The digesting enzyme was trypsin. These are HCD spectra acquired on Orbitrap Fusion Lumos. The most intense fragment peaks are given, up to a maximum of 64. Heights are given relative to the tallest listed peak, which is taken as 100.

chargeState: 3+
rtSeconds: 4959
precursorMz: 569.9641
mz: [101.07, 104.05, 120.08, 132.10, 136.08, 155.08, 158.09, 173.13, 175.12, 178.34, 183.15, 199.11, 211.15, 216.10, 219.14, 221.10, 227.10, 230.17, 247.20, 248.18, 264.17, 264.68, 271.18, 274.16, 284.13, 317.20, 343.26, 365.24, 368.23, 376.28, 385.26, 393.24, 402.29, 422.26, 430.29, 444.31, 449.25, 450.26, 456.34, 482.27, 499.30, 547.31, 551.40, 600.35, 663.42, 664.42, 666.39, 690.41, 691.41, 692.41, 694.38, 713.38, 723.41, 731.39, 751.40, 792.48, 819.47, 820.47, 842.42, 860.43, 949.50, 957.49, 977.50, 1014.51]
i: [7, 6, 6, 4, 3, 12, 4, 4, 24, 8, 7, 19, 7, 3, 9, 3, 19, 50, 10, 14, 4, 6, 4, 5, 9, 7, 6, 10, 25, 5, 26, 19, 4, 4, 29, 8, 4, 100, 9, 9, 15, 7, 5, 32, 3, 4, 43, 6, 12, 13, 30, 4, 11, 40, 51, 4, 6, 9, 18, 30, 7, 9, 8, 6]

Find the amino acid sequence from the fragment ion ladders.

For precursor m/z 569.9641 and charge 3+: neutral mass 1706.870 Da.

y series, reading in from the C-terminus, initial value water plus a proton (19.018):
y1 175.12: +156.10 = R
y3 385.26: +210.14 = tentatively L/I + P, order unknown
y4 499.30: +114.04 = N
y5 600.35: +101.05 = T
y6 731.39: +131.04 = M
y7 860.43: +129.04 = E
y8 957.49: +97.06 = P
y9 1014.51: +57.02 = G
Difference between MH+ and the last y ion: 693.37 = a stretch of undetermined residues

b series | from N-terminus | start H+ (1.007):
b1 393.24: +392.23 = Y with the terminal +229.16
b2 450.26: +57.02 = G
b3 547.31: +97.05 = P
b4 694.38: +147.07 = F
b5 751.40: +57.02 = G
b7 977.50: +226.10 = tentatively E + P, order unknown

Partial sequence: [+229.1629]-YGPFGPEMTN[210.14 Da]R.

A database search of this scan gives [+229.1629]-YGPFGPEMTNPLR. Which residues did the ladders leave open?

PL weighs 210.137, for the gap of 210.14.
Peptide mass: 1706.865 Da (calculated).

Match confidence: 99%
Labelled peaks:
104.05 immonium M
120.08 immonium F
136.08 immonium Y
155.08 internal GP
158.09 y1-NH3
175.12 y1
183.15 internal PL-CO
199.11 internal PE-CO
211.15 internal PL
216.10 internal TN
227.10 internal PE
230.17 whole tag
271.18 y2-NH3
284.13 internal GPE
365.24 a1
368.23 y3-NH3
385.26 y3
393.24 b1
422.26 a2
450.26 b2
482.27 y4-NH3
499.30 y4
547.31 b3
600.35 y5
666.39 a4
694.38 b4
713.38 y6-H2O
723.41 a5
731.39 y6
751.40 b5
842.42 y7-H2O
860.43 y7
949.50 a7
957.49 y8
977.50 b7
1014.51 y9